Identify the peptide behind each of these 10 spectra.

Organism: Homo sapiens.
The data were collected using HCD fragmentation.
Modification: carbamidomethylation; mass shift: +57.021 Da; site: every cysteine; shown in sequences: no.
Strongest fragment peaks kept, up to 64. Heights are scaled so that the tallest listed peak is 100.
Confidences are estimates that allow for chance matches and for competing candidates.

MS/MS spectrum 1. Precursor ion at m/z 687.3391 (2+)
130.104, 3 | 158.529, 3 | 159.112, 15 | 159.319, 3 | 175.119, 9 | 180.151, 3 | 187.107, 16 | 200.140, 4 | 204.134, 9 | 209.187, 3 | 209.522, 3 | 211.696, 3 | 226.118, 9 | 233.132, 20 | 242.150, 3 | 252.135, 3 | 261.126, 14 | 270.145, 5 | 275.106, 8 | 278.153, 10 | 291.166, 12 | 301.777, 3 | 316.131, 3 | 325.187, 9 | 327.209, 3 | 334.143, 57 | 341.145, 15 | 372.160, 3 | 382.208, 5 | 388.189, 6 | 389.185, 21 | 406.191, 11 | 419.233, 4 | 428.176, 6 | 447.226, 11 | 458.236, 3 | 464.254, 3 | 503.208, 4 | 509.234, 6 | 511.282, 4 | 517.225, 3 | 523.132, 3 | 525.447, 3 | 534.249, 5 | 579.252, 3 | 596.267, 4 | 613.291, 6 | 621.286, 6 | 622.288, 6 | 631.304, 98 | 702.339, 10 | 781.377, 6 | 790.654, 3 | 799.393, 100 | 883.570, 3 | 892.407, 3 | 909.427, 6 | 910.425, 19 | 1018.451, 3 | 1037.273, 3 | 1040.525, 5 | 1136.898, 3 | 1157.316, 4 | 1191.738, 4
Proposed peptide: SVM[+15.9949]LQPAPQDSGK [99%]
Ions assigned:
ion	m/z
a2	159.112
b2	187.107
y2	204.134
QP internal	226.118
M[+15.9949]L-CO internal	233.132
LQ internal	242.150
M[+15.9949]L internal	261.126
b3-CH4SO	270.145
y3	291.166
b3-H2O	316.131
b3	334.143
PQD internal	341.145
M[+15.9949]LQ internal	389.185
y4	406.191
a4	419.233
PQDS internal	428.176
b4	447.226
PAPQD internal	509.234
b5-CH4SO	511.282
y5-NH3	517.225
y5	534.249
PAPQDS internal	596.267
y6-H2O	613.291
y6	631.304
y7	702.339
y8-H2O	781.377
y8	799.393
y9-NH3	910.425
y10	1040.525

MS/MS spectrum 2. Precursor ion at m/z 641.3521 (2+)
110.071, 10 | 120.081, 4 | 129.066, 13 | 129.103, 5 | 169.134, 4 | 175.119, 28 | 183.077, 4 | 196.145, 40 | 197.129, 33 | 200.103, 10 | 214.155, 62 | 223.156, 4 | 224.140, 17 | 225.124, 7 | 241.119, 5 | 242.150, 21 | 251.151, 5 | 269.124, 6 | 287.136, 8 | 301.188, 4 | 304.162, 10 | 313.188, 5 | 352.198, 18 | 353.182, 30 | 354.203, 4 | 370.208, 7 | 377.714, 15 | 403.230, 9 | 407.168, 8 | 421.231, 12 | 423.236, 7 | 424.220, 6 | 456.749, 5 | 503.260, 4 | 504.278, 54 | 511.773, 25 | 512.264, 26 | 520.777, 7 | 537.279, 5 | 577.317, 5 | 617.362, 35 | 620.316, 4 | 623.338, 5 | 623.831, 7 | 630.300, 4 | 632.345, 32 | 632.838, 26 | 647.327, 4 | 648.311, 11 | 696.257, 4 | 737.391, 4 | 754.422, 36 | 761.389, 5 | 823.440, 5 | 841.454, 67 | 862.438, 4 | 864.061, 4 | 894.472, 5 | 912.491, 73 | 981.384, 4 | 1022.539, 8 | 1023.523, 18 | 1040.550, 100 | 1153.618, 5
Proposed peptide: QIQASHITVER [99%]
Ions assigned:
ion	m/z
imm H	110.071
y1	175.119
QA internal	200.103
a2	214.155
HI-CO internal	223.156
b2-H2O	224.140
b2-NH3	225.124
b2	242.150
HI internal	251.151
y2-NH3	287.136
y2	304.162
IQA internal	313.188
b3-H2O	352.198
b3-NH3	353.182
b3	370.208
y6 2+	377.714
y3	403.230
y7 2+	421.231
b4-H2O	423.236
b4-NH3	424.220
y8 2+	456.749
y4	504.278
y9-H2O 2+	511.773
y9-NH3 2+	512.264
y9 2+	520.777
y10 2+	577.317
y5	617.362
p-H2O 2+	632.345
p-NH3 2+	632.838
b6-H2O	647.327
b6-NH3	648.311
y6-NH3	737.391
y6	754.422
b7-NH3	761.389
y7-H2O	823.440
y7	841.454
b8-NH3	862.438
y8-H2O	894.472
y8	912.491
y9-H2O	1022.539
y9-NH3	1023.523
y9	1040.550

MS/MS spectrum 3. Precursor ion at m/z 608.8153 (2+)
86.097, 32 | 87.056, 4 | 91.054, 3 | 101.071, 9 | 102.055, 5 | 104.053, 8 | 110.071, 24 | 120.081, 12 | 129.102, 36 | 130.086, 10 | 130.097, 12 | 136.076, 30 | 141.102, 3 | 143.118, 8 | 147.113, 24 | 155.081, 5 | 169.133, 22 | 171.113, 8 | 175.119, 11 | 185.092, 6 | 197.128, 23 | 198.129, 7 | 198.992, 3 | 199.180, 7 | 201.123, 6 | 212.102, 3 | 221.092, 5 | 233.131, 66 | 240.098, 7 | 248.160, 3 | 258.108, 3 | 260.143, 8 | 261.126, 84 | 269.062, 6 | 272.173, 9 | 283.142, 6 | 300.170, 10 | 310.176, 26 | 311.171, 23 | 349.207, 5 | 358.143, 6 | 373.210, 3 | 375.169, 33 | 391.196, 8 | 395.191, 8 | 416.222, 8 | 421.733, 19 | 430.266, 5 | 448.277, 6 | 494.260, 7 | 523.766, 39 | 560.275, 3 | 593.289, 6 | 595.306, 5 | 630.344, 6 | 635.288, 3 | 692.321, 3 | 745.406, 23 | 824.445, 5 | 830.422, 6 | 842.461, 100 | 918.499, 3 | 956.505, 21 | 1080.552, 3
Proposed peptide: M[+15.9949]LNPPAEVTTK [99%]
Ions assigned:
ion	m/z
imm L/I	86.097
imm N	87.056
imm E	102.055
imm M	104.053
y1-H2O	129.102
y1-NH3	130.086
y1	147.113
b2-CH4SO	197.128
b2-CH4SO iso1	198.129
VT internal	201.123
NP internal	212.102
a2	233.131
y2	248.160
b2	261.126
b3-CH4SO	311.171
y3	349.207
b3-NH3	358.143
y7 2+	373.210
b3	375.169
PPAE internal	395.191
y8 2+	421.733
y4-H2O	430.266
y4	448.277
PPAEV internal	494.260
PPAEVT internal	595.306
y6-H2O	630.344
y7	745.406
y8-H2O	824.445
y8	842.461
y9	956.505

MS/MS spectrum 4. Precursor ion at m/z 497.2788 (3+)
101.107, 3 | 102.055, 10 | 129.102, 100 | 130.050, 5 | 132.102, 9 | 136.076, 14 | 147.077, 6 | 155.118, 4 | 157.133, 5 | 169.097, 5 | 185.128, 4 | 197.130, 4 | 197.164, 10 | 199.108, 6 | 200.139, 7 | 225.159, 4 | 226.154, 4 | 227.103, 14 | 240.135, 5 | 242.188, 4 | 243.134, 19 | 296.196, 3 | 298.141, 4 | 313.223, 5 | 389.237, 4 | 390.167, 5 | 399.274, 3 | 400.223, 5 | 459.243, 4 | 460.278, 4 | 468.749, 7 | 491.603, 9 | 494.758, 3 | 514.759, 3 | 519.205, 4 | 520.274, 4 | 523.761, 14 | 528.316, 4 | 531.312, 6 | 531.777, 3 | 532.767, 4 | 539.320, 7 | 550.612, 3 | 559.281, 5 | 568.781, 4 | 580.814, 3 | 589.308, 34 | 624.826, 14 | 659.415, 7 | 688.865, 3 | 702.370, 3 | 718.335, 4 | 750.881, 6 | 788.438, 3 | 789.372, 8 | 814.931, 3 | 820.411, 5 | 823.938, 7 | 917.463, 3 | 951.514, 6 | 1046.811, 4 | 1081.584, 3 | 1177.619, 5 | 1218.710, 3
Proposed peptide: KLAPEYEKAAKEL [99%]
Ions assigned:
ion	m/z
a1	101.107
imm E	102.055
y1	132.102
imm Y	136.076
b4-NH3 2+	197.130
b2-NH3	225.159
b2	242.188
y2-H2O	243.134
b3-NH3	296.196
APE internal	298.141
b3	313.223
y3	389.237
PEY internal	390.167
KAAK internal	399.274
y4	460.278
p-NH3 3+	491.603
PEYE internal	519.205
y5	531.312
y9-H2O 2+	531.777
b5	539.320
y10 2+	589.308
y11 2+	624.826
y6	659.415
b6	702.370
y7	788.438
y8	951.514
y10	1177.619

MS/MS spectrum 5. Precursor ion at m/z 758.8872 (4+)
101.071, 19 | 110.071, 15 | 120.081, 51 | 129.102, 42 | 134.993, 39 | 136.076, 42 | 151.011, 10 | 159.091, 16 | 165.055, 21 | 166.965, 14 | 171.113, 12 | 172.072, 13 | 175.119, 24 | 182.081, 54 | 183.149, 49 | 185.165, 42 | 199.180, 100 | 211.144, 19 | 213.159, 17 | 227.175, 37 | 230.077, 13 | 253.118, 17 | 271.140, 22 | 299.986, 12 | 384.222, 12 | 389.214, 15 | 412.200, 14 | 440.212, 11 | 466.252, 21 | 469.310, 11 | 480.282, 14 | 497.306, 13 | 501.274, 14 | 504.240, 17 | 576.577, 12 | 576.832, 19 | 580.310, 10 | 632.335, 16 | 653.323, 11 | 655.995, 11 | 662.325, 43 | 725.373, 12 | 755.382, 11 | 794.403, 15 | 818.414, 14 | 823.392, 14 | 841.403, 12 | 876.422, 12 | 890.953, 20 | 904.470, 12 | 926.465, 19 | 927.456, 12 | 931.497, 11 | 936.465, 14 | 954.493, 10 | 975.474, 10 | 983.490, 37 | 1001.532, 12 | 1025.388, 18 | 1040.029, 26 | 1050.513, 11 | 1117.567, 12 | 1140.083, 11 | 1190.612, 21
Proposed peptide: PLNDNVTSLLNASSDKFVADLWKDVDR [99%]
Ions assigned:
ion	m/z
imm F	120.081
imm W	159.091
y1	175.119
a2	183.149
b2	211.144
y3	389.214
b4	440.212
y7 2+	466.252
y4	504.240
y5	632.335
b6	653.323
y17 3+	655.995
y6	818.414
b8-H2O	823.392
b8	841.403
y15 2+	890.953
y16 2+	926.465
y7	931.497
b9	954.493
y17 2+	983.490
y18 2+	1040.029
y9	1117.567
y20 2+	1140.083
y21 2+	1190.612

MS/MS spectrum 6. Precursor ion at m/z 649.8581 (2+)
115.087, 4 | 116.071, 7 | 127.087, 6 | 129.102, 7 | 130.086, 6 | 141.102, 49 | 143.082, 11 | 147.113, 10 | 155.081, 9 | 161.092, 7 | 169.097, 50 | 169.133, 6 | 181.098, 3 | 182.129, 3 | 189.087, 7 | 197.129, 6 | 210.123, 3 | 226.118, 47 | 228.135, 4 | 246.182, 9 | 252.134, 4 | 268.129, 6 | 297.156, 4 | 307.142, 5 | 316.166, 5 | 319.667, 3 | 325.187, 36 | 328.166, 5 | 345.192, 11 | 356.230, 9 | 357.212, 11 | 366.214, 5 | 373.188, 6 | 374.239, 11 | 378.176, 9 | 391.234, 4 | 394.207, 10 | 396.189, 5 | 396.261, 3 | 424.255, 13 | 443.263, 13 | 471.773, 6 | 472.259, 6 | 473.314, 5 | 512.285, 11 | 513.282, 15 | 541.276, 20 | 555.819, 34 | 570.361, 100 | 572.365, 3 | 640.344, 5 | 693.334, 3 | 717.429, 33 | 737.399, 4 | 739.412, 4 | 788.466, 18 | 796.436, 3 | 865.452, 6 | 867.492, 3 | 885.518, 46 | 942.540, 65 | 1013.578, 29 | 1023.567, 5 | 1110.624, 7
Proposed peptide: STPAGPAFPVQVK [99%]
Ions assigned:
ion	m/z
GP-CO internal	127.087
y1-H2O	129.102
y1-NH3	130.086
PA-CO internal	141.102
y1	147.113
GP internal	155.081
a2	161.092
PA internal	169.097
PV-CO internal	169.133
b2	189.087
PV internal	197.129
PAG internal	226.118
VQ internal	228.135
y2	246.182
b3-H2O	268.129
AGPA internal	297.156
PAF internal	316.166
PVQ internal	325.187
y3-H2O	356.230
y3-NH3	357.212
GPAF internal	373.188
y3	374.239
PAGPA internal	394.207
b5-H2O	396.189
PVQV internal	424.255
y8 2+	443.263
y9 2+	471.773
FPVQ internal	472.259
PAFPV internal	512.285
PAGPAF internal	541.276
y11 2+	555.819
y5	570.361
PAFPVQ internal	640.344
y6	717.429
y7	788.466
y8	885.518
y9	942.540
y10	1013.578
y11	1110.624

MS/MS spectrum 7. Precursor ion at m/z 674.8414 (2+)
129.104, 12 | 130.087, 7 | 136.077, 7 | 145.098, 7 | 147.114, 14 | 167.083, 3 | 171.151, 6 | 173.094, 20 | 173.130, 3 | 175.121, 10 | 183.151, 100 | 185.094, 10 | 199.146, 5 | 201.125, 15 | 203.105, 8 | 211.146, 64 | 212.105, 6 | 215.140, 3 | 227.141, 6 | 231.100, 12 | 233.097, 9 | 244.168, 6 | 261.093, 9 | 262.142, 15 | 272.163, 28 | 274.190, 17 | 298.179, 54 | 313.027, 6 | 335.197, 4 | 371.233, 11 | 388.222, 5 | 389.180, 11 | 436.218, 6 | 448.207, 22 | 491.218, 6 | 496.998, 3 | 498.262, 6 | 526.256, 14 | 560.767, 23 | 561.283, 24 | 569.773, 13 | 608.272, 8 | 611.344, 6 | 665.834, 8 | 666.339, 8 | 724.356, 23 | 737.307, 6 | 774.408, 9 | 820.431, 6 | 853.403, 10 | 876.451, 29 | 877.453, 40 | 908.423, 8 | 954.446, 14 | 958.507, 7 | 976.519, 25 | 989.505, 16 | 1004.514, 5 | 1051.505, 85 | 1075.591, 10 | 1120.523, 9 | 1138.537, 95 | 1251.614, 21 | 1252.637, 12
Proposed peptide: PLSPTEYLGEDK [99%]
Ions assigned:
ion	m/z
y1-H2O	129.104
y1-NH3	130.087
imm Y	136.077
y1	147.114
SP-H2O internal	167.083
LS-CO internal	173.130
a2	183.151
SP internal	185.094
LS internal	201.125
TE-CO internal	203.105
b2	211.146
TE internal	231.100
y2	262.142
b3	298.179
y4	448.207
PTEY internal	491.218
y9 2+	526.256
y10-H2O 2+	560.767
y10 2+	569.773
p-H2O 2+	665.834
p-H2O 2+ iso1	666.339
y6	724.356
y7	853.403
y8	954.446
b9	958.507
y9	1051.505
y10-H2O	1120.523
y10	1138.537
y11	1251.614

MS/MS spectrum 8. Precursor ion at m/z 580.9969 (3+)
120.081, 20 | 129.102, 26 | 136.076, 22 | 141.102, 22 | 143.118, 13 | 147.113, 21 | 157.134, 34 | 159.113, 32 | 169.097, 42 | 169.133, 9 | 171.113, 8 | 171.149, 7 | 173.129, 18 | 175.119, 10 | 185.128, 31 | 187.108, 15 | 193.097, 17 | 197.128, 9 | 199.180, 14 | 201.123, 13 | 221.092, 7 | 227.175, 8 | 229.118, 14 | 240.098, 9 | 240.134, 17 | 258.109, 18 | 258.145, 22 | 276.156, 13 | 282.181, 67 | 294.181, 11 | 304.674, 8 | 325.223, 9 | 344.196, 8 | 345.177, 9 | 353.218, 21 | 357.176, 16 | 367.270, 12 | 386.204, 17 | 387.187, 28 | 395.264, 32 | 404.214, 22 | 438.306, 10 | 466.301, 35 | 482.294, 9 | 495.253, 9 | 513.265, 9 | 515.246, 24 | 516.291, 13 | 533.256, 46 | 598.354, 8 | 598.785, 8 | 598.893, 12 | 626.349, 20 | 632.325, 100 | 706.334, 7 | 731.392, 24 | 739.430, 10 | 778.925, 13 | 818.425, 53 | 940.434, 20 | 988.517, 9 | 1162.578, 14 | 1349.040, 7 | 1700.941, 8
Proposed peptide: IAPALISSGLSVVEQEK [99%]
Ions assigned:
ion	m/z
y1-H2O	129.102
AP-CO internal	141.102
GL-CO internal	143.118
y1	147.113
a2	157.134
SV-CO internal	159.113
AP internal	169.097
GL internal	171.113
IS-CO internal	173.129
b2	185.128
SV internal	187.108
LI-CO internal	199.180
IS internal	201.123
LI internal	227.175
VE internal	229.118
EQ-H2O internal	240.098
APA internal	240.134
EQ internal	258.109
y2-H2O	258.145
y2	276.156
b3	282.181
a4	325.223
ISSG internal	345.177
b4	353.218
VEQ internal	357.176
y3-H2O	386.204
y3-NH3	387.187
PALI internal	395.264
y3	404.214
a5	438.306
b5	466.301
PALIS internal	482.294
y4-H2O	515.246
y4	533.256
y5	632.325
y6	731.392
y15 2+	778.925
y7	818.425

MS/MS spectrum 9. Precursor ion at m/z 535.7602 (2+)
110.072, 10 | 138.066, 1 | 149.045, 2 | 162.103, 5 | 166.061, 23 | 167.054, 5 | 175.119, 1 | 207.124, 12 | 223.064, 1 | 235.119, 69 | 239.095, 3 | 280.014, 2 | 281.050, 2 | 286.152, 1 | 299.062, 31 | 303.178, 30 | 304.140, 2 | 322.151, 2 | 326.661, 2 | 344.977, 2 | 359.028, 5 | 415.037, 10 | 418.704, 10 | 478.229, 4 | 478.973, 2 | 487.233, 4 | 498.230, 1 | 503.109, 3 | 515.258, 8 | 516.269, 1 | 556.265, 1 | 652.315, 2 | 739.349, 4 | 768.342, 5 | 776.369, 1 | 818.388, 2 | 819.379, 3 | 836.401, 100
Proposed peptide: PHPSHPDQR [99%]
Ions assigned:
ion	m/z
imm H	110.072
y1	175.119
a2	207.124
b2	235.119
y2-NH3	286.152
y2	303.178
HPS-H2O internal	304.140
HPS internal	322.151
y5 2+	326.661
y7 2+	418.704
y8-H2O 2+	478.229
y8 2+	487.233
y4-NH3	498.230
y4	515.258
b5	556.265
y5	652.315
y6	739.349
b7	768.342
y7-H2O	818.388
y7-NH3	819.379
y7	836.401

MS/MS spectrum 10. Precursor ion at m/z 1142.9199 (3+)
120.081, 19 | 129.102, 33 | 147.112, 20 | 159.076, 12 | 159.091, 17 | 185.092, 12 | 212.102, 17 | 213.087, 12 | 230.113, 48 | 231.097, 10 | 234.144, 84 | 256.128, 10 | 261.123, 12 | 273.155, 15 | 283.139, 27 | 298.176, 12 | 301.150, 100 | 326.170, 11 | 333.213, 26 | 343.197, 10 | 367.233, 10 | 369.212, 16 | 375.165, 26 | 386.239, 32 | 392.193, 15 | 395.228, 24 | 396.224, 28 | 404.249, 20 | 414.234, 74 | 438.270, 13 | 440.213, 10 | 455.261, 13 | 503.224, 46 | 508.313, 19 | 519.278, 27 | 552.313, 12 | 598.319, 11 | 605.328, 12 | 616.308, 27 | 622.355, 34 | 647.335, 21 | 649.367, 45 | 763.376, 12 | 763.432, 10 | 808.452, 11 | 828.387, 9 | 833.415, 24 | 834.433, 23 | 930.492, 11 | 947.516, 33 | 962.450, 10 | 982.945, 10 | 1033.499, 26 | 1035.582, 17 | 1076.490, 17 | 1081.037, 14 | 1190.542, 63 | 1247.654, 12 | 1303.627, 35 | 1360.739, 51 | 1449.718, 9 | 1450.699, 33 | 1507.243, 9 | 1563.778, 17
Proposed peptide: SAAALPSPILNPDIPYNQLFINNEWQDAVSK selected as M+1 [90%]
Ions assigned:
ion	m/z
imm F	120.081
y1-H2O	129.102
y1	147.112
b2	159.076
imm W	159.091
PS internal	185.092
b3-H2O	212.102
PD internal	213.087
b3	230.113
y2	234.144
PY internal	261.123
a4	273.155
b4-H2O	283.139
LPS internal	298.176
b4	301.150
PDI internal	326.170
y3	333.213
ALPS internal	369.212
PYN internal	375.165
y4-H2O	386.239
LPSP internal	395.228
b5-H2O	396.224
y4	404.249
b5	414.234
PILN internal	438.270
LNPD internal	440.213
PYNQ internal	503.224
PSPIL internal	508.313
y5	519.278
b7	598.319
PYNQL internal	616.308
PSPILN internal	622.355
y6	647.335
PYNQLF internal	763.376
b9	808.452
y7	833.415
y8	962.450
y17 2+	1033.499
b11	1035.582
y9	1076.490
y18-H2O 2+	1081.037
y10	1190.542
b13	1247.654
y11	1303.627
b14	1360.739
y25-NH3 2+	1449.718
y12	1450.699
y13	1563.778